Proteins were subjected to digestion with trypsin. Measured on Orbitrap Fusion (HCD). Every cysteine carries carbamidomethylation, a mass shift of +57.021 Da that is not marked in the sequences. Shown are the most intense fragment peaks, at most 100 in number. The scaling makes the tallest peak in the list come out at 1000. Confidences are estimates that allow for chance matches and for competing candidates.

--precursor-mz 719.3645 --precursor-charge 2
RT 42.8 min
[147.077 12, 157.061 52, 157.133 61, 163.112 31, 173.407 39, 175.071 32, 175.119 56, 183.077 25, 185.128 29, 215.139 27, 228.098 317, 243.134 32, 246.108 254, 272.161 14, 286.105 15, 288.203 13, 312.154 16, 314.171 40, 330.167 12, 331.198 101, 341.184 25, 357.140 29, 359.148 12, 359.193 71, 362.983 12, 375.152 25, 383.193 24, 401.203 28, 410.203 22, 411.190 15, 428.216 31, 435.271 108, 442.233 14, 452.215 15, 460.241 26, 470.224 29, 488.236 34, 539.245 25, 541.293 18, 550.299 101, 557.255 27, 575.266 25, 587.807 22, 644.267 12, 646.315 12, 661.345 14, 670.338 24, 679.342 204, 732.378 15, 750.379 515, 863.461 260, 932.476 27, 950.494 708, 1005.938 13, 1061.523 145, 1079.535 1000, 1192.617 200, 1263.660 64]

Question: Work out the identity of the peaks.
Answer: {"y1+": 175.119, "y2+": 288.203, "y3+": 435.271, "y4+": 550.299, "y5+": 679.342, "y6+": 750.379, "y7+": 863.461, "y8+": 950.494, "y9+": 1079.535, "y10+": 1192.617, "y11+": 1263.660, "b2+": 175.071, "b3+": 246.108, "b4+": 359.193, "b5+": 488.236, "b6+": 575.266, "y8-H2O+": 932.476, "y9-H2O+": 1061.523, "y10-H2O++": 587.807, "b2-H2O+": 157.061, "b3-H2O+": 228.098, "b4-H2O+": 341.184, "b5-H2O+": 470.224, "b6-H2O+": 557.255, "b7-H2O+": 670.338, "a2+": 147.077, "a4+": 331.198, "a5+": 460.241, "internal AI-CO": 157.133, "internal AI": 185.128, "internal IE-CO": 215.139, "internal IE": 243.134, "internal SAI": 272.161, "internal IES-H2O": 312.154, "internal AIE": 314.171, "internal IES": 330.167, "internal SAIE": 401.203}

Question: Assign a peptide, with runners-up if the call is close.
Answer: SSAIESLAQ(+0.98)DFIR (confident)

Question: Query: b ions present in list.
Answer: b2, b3, b4, b5 and b6.

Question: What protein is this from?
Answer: Glutathione transport system permease protein GsiC (gsiC1, A0A0D8FXV7), residues 203 to 215.

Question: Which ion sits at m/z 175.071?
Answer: The ion b2+ accounts for m/z 175.071: the first 2 residues (SS), charge 1+.